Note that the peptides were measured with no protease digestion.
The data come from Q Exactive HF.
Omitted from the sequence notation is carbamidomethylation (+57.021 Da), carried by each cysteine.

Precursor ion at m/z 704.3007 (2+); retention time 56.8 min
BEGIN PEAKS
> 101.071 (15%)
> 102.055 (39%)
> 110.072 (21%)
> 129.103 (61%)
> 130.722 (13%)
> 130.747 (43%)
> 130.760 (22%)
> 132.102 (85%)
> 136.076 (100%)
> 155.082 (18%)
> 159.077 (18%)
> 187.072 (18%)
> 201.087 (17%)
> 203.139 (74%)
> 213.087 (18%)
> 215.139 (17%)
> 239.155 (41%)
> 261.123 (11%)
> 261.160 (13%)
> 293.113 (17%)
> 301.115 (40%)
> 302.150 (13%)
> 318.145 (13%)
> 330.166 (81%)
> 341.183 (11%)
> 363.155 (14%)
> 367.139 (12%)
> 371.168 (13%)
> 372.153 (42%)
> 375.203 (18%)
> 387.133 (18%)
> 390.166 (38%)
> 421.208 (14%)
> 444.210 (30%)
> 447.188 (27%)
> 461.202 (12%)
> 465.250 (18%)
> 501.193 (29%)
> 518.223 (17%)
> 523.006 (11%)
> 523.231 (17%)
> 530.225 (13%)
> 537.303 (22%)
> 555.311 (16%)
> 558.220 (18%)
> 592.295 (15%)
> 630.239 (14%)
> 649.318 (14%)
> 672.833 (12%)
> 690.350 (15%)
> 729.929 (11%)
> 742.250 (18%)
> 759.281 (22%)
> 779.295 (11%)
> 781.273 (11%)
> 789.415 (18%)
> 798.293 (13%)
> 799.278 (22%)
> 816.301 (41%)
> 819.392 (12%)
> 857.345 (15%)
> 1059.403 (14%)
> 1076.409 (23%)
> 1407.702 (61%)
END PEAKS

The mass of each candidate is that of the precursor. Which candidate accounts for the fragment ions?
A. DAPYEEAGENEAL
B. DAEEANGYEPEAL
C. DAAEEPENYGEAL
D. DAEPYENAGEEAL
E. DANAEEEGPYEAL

E (DANAEEEGPYEAL). Compare the matched b and y ions: 5 for A, 5 for B, 4 for C, 4 for D and 12 for E.

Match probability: 99%
Annotated peaks: 102.055 (immonium E), 132.102 (y1), 136.076 (immonium Y), 159.077 (a2), 187.072 (b2), 203.139 (y2), 301.115 (b3), 318.145 (internal-GPY), 372.153 (b4), 390.166 (internal-PYE), 447.188 (internal-EGPY), 461.202 (internal-PYEA), 501.193 (b5), 592.295 (y5), 630.239 (b6), 649.318 (y6), 742.250 (b7-NH3), 759.281 (b7), 798.293 (b8-H2O), 799.278 (b8-NH3), 816.301 (b8), 1059.403 (b10-NH3), 1076.409 (b10)